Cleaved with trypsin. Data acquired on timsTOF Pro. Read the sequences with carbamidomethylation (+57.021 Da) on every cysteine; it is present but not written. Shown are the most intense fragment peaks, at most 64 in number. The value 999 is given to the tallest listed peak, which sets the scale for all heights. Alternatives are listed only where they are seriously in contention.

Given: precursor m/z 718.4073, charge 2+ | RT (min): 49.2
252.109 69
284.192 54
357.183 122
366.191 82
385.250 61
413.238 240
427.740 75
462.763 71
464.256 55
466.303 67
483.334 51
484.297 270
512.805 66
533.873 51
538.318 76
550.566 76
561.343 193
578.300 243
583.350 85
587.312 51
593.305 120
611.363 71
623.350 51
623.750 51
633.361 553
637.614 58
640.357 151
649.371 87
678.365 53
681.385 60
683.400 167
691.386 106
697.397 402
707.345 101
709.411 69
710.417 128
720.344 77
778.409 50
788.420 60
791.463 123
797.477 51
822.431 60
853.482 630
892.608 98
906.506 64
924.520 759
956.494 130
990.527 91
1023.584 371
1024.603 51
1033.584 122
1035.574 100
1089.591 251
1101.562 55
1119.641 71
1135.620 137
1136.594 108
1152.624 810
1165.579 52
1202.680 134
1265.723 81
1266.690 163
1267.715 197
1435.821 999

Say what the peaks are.
y6: 697.397
y8 +GV: 853.482
y9 +A: 924.520
y9++: 462.763
y10 +V: 1023.584
y11 +E: 1152.624
y12 +L: 1265.723
y12++: 633.361
b3 +AVL: 284.192
b4 +E: 413.238
b6 +VA: 583.350
b7 +G: 640.357
b10 +VHN: 990.527
b11 +V: 1089.591
b12 +L: 1202.680
y9-H2O: 906.506
y11-NH3: 1135.620
p-H2O++: 709.411
p: 1435.821
int(HN): 252.109
int(HNVL): 464.256

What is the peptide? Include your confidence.
AVLEVAGVHNVLSK
Estimated confidence: 0.99

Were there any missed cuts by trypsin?
Count: 0.

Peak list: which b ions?
b3, b4, b6, b7, b10, b11 and b12.

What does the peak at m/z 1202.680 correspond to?
m/z 1202.680 is assigned as b12, that is, the first 12 residues (AVLEVAGVHNVL), charge 1+.